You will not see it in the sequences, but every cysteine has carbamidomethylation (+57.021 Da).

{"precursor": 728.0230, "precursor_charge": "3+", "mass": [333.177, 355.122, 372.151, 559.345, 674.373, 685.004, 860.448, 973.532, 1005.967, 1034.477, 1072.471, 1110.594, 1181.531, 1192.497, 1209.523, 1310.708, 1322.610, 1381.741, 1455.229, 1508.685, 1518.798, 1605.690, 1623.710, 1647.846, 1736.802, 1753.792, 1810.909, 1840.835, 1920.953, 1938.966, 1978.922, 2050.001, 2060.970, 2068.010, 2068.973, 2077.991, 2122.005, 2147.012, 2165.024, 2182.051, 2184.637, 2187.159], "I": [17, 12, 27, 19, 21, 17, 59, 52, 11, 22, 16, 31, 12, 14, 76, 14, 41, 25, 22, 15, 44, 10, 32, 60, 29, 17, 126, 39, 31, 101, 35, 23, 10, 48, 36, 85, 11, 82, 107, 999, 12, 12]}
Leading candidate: NEQYEHASIHLWDLLEGK, 0.99
PTMs: none | Elemental formula: C98H144N26O31 | Theoretical neutral mass: 2181.0491 Da | Matched intensity: 80% | Cleavages seen: 15 of 17 | Measured neutral mass: 2181.047 Da | Specificity: one end was not made by the enzyme | Order not fixed by the main ion series: S8-I9, G17-K18
Explained peaks:
y3	333.177
y5	559.345
y6	674.373
y7	860.448
y8	973.532
y9	1110.594
y11	1310.708
y12	1381.741
y13	1518.798
y14	1647.846
y15	1810.909
y16	1938.966
y17	2068.010
b3	372.151
b9	1072.471
b10	1209.523
b11	1322.610
b12	1508.685
b13	1623.710
b14	1736.802
b16	1978.922
y16-H2O	1920.953
y17-H2O	2050.001
b3-NH3	355.122
b10-NH3	1192.497
b13-H2O	1605.690
a10	1181.531
prec	2182.051

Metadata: The sample is from Mus musculus. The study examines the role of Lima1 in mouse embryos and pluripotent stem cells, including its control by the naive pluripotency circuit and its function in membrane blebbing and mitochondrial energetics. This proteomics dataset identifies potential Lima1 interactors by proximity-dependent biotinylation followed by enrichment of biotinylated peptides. Sample conditions: treatment: proximity-dependent biotinylation of Lima1 interactors; extract: anti-biotin antibody enrichment of biotinylated peptides. enzyme=trypsin. The mass spectrometer used for acquisition was timsTOF Pro. Fragment m/z values are singly charged equivalents where a charge could be assigned, and as recorded otherwise.